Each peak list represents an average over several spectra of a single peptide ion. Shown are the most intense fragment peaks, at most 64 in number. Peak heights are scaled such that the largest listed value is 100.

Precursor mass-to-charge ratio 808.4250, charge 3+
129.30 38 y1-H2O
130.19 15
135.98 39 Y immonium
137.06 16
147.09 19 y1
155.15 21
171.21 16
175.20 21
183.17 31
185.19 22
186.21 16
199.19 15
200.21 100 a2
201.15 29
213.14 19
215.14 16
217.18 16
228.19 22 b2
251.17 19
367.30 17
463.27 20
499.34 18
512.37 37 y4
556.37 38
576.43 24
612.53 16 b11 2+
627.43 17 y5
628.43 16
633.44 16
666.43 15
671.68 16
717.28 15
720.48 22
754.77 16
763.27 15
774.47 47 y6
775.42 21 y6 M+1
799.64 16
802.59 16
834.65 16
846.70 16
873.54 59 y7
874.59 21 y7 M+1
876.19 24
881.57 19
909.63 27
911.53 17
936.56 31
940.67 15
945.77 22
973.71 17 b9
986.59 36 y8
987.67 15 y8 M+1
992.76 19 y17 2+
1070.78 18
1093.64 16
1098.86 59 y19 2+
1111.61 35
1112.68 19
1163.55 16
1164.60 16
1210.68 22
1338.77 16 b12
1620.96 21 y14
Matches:
1. NLPDIHLGLYSDVIVFDHVEK, probability 99%
Chemical formula: C112H171N27O33; Theoretical neutral mass: 2422.2533 Da; Intensity explained: 41%; Bond coverage: 12 of 20

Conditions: Species: Zea mays. The fragmentation method was HCD. MS2 resolution: low (0.5 m/z tolerance).